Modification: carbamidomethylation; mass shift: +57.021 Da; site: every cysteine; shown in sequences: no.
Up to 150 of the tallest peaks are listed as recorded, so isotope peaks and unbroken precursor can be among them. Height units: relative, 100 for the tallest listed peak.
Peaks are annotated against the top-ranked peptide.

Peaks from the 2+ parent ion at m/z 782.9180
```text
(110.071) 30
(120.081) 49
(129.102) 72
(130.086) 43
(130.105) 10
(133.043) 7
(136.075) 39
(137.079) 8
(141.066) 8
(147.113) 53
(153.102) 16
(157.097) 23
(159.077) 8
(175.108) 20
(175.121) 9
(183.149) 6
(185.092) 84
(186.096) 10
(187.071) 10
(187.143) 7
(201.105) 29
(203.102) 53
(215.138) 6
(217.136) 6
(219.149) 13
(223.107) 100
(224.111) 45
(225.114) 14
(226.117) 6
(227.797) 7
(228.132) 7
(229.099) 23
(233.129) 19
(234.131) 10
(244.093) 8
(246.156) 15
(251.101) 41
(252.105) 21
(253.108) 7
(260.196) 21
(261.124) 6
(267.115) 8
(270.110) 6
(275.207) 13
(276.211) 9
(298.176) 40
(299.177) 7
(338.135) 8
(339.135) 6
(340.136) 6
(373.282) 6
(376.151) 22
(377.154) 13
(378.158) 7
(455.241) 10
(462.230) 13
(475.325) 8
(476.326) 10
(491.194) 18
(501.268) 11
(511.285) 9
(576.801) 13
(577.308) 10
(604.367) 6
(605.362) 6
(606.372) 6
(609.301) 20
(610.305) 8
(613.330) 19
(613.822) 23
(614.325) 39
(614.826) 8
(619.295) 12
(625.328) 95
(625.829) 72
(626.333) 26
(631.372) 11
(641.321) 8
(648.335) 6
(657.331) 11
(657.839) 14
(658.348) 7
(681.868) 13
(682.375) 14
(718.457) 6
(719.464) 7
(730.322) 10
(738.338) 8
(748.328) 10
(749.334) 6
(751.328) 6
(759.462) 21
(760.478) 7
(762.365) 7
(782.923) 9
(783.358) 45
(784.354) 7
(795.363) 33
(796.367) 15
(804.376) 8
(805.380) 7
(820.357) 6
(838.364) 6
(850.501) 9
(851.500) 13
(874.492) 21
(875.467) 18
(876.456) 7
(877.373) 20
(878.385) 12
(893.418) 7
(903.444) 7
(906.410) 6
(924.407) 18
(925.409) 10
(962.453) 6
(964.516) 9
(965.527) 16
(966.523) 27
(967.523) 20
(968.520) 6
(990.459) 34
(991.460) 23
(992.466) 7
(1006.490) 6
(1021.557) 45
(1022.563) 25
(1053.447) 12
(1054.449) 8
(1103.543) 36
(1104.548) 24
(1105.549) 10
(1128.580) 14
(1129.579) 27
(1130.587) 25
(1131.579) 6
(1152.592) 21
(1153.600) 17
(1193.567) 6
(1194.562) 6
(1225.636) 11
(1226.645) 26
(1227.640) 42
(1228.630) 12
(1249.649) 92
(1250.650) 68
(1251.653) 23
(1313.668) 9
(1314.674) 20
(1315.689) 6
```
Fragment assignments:
y1 +K: 147.113
y2 +L: 260.196
y3 +L: 373.282
y5 +EE: 631.372
y6 +K: 759.462
y7 +D: 874.492
y8 +F: 1021.557
y8 2+: 511.285
y9 +M: 1152.592
y9 2+: 576.801
y10 +P: 1249.649
y10 2+: 625.328
y11 2+ +L: 681.868
b2 +TT: 203.102
y1-H2O: 129.102
y1-NH3: 130.086
b2-H2O: 185.092
b3-H2O: 298.176
a2: 175.108
internal-PMFD: 491.194
internal-PMFDK: 619.295
internal-PMFDKE: 748.328
immonium F: 120.081
y1-H2O iso1: 130.105
b2-H2O iso1: 186.096
b3-H2O iso1: 299.177
y9 2+ iso1: 577.308
y10 2+ iso1: 625.829
y10 2+ iso2: 626.333
y11 2+ iso1: 682.375
internal-PMFDKE iso1: 749.334
y8 iso1: 1022.563
y9 iso1: 1153.600
y10 iso1: 1250.650
y10 iso2: 1251.653
Best hit: TTLPMFDKEELLK [very high, 99%]
Molecular formula: C71H117N15O22S; Matched intensity: 40%; Bond coverage: 10 of 12; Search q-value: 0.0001; Observed mass: 1563.821 Da; Stretches of unproven order: none
Probable second peptide in the scan: AFVHWYVGEGM[+15.9949]EEGEFSEAR, charge 3, m/z 782.68; its peaks: y2 246.156, b4 455.241, y4 462.230, y5 609.301, b5 641.321, y6 738.338, y7 795.363, b6 804.376, y8 924.407, y9 1053.447

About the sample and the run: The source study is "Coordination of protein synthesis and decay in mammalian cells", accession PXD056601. The biological source of the sample is Mus musculus. Digestion enzyme: trypsin. MS/MS on Orbitrap Exploris 480, fragmentation by HCD.